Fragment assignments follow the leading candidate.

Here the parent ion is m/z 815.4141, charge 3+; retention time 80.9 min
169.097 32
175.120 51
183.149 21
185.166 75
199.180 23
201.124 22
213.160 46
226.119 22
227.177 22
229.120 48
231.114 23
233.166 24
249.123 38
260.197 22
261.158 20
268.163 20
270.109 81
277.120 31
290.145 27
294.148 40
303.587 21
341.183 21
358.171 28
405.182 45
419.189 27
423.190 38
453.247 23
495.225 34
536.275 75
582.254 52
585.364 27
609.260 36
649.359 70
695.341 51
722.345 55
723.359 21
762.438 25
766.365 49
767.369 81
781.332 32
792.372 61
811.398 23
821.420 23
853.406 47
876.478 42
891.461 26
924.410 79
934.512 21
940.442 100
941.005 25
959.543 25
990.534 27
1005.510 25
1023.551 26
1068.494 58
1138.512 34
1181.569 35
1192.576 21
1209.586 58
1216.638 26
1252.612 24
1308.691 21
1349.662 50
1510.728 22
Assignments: y2 = 294.148, y3 = 423.190, y4 = 536.275, y5 = 649.359, y6 = 762.438, y7 = 876.478, y8 = 1023.551, y11 = 1308.691, y13 = 1510.728, b2 = 213.160, b8 = 821.420, b9 = 934.512, y2-NH3 = 277.120, y3-H2O = 405.182, y5-CH4SO = 585.364, y10-NH3 = 1192.576, a2 = 185.166, int. LPG = 268.163, int. PGD = 270.109, int. PQNL = 453.247, int. PGDPQN = 609.260
Suggested sequence: VLPGDPQNLSDVDAFNLLLEM(+15.99)K
Confidence in the match: 0.99
Monoisotopic mass: 2443.2305 Da; Share of listed intensity explained: 34%; From protein: TraB domain-containing protein (TRABD, Q58DF3); Location: 29-50; Observed mass: 2443.220 Da; Order not fixed by the main ion series: V1-L2, P3-N8, S10-D11, V12-A14, M21-K22

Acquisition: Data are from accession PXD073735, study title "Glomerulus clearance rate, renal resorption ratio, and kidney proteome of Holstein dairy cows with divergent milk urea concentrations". The sample was prepared from Bos taurus. Sample details: strain: German Holstein; material: kidney cortex and medulla; medium: total mixed ration, 15% crude protein. Protein cleavage by trypsin. Which instrument? Q Exactive HF.